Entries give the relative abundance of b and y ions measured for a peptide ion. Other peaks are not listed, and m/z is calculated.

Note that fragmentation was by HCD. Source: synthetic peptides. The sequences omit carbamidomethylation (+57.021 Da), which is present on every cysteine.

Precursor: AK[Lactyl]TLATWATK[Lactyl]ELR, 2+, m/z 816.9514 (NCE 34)
175.1190|0.39 "y1";
272.1605|0.58 "b2";
288.2030|0.19 "y2";
373.2082|0.50 "b3";
417.2456|0.08 "y3";
486.2922|0.04 "b4";
557.3293|0.05 "b5";
617.3617|0.10 "y4";
718.4094|0.26 "y5";
789.4465|0.47 "y6";
975.5258|0.62 "y7";
1076.5735|1.00 "y8";
1147.6106|0.90 "y9";
1260.6947|0.50 "y10";
1361.7423|0.95 "y11"

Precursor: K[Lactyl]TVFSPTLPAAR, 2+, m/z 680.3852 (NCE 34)
175.1190|0.18 "y1";
246.1561|0.02 "y2";
302.1711|0.32 "b2";
317.1932|0.01 "y3";
363.2189|0.05 "y7^2";
401.2395|0.30 "b3";
406.7349|0.01 "y8^2";
414.2459|0.31 "y4";
527.3300|0.04 "y5";
548.3079|0.03 "b4";
628.3777|0.04 "y6";
725.4304|0.88 "y7";
812.4625|0.75 "y8";
959.5309|1.00 "y9";
1058.5994|0.62 "y10";
1159.6470|0.23 "y11"

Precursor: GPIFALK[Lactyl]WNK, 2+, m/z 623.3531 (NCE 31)
147.1128|0.14 "y1";
155.0815|1.00 "b2";
261.1557|0.09 "y2";
268.1656|0.27 "b3";
380.7213|0.02 "y5^2";
415.2340|0.02 "b4";
447.2350|0.22 "y3";
486.2711|0.03 "b5";
493.2789|0.03 "b8^2";
594.8424|0.01 "y9^2";
599.3552|0.02 "b6";
647.3511|0.14 "y4";
760.4352|0.15 "y5";
799.4713|0.01 "b7";
831.4723|0.24 "y6";
978.5407|0.40 "y7";
1091.6248|0.08 "y8"

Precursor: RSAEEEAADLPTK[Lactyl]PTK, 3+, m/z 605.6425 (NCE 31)
147.1128|0.25 "y1";
158.0924|0.11 "b3^2";
248.1605|0.03 "y2";
287.1350|0.02 "b5^2";
315.1775|0.15 "b3";
345.2133|0.29 "y3";
351.6563|0.07 "b6^2";
372.2185|0.52 "y6^2";
387.1748|0.11 "b7^2";
428.7606|0.01 "y7^2";
444.2201|0.10 "b4";
545.3293|0.06 "y4";
573.2627|0.17 "b5";
585.2753|0.02 "b11^2";
635.7991|0.02 "b12^2";
646.3770|0.07 "y5";
686.3538|0.01 "y12^2";
702.3053|0.40 "b6";
735.8572|0.02 "b13^2";
743.4298|1.00 "y6";
773.3424|0.23 "b7";
784.3835|0.10 "b14^2";
844.3795|0.05 "b8";
856.5139|0.08 "y7";
959.4065|0.85 "b9";
971.5408|0.09 "y8";
1042.5779|0.06 "y9";
1072.4906|0.19 "b10";
1113.6150|0.01 "y10";
1270.5909|0.01 "b12";
1470.7070|0.01 "b13"

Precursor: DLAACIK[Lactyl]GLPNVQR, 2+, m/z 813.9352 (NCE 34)
175.1190|0.25 "y1";
229.1183|0.39 "b2";
300.1554|0.45 "b3";
303.1775|0.13 "y2";
371.1925|0.23 "b4";
402.2459|0.03 "y3";
492.2853|0.04 "y8^2";
613.3416|0.98 "y5";
726.4257|0.14 "y6";
783.4471|1.00 "y7";
983.5632|0.86 "y8";
1096.6473|0.38 "y9"

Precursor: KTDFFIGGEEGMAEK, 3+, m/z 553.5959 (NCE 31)
147.1128|0.31 "y1";
173.0921|0.01 "b3^2";
230.1499|0.03 "b2";
239.6201|0.01 "y4^2";
276.1554|0.23 "y2";
320.1605|0.05 "b5^2";
345.1768|0.14 "b3";
347.1925|0.32 "y3";
376.7025|0.04 "b6^2";
397.1735|0.04 "y7^2";
405.2133|0.10 "b7^2";
454.1949|0.05 "y9^2";
478.2330|0.11 "y4";
492.2453|0.23 "b4";
498.2453|0.01 "b9^2";
510.7370|0.01 "y10^2";
535.2545|0.71 "y5";
584.2712|0.02 "y11^2";
639.3137|1.00 "b5";
664.2971|0.28 "y6";
692.3161|0.02 "b13^2";
752.3978|0.35 "b6";
793.3397|0.11 "y7";
809.4192|0.05 "b7";
850.3611|0.19 "y8";
866.4407|0.06 "b8";
907.3826|0.91 "y9";
995.4833|0.05 "b9";
1020.4666|0.02 "y10";
1124.5259|0.01 "b10";
1181.5474|0.01 "b11";
1383.6249|0.01 "b13"

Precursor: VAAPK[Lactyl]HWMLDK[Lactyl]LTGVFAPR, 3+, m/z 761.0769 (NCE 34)
171.1128|0.37 "b2";
172.1080|0.01 "y3^2";
175.1190|0.06 "y1";
242.1499|0.07 "b3";
245.6423|0.01 "y4^2";
272.1717|0.14 "y2";
295.1765|0.01 "y5^2";
339.2027|0.01 "b4";
343.2088|0.12 "y3";
490.2773|0.37 "y4";
497.2524|0.01 "b8^2";
539.3188|0.01 "b5";
589.3456|0.12 "y5";
646.3671|0.59 "y6";
676.3777|0.06 "b6";
711.3659|0.02 "b11^2";
747.4148|1.00 "y7";
818.4318|0.01 "b13^2";
860.4988|0.33 "y8";
862.4570|0.08 "b7";
871.9560|0.06 "y14^2";
972.0140|0.01 "y15^2";
993.4975|0.09 "b8";
1020.5404|0.06 "y16^2";
1056.0590|0.04 "y17^2";
1060.6150|0.12 "y9";
1091.5775|0.01 "y18^2";
1106.5815|0.07 "b9";
1175.6418|0.14 "y10";
1221.6085|0.15 "b10";
1288.7260|0.08 "y11";
1419.7665|0.08 "y12";
1421.7246|0.08 "b11";
1534.8086|0.01 "b12";
1605.8457|0.07 "y13";
1742.9047|0.03 "y14"

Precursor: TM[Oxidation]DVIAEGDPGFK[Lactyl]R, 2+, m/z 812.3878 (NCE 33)
175.1190|0.32 "y1";
249.0903|0.16 "b2";
364.1173|0.27 "b3";
463.1857|0.18 "b4";
576.2698|0.05 "b5";
676.3777|1.00 "y5";
791.4046|0.07 "y6";
848.4261|0.08 "y7";
977.4687|0.05 "y8";
1048.5059|0.28 "y9";
1161.5898|0.25 "y10";
1375.6852|0.05 "y12"

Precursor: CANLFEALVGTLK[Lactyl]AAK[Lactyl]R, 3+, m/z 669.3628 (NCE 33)
175.1190|0.41 "y1";
359.2163|0.07 "y5^2";
375.2350|0.19 "y2";
446.2722|0.42 "y3";
517.3093|0.82 "y4";
717.4254|0.74 "y5";
830.5094|0.35 "y6";
931.5571|0.22 "y7";
988.5786|1.00 "y8";
1087.6470|0.21 "y9"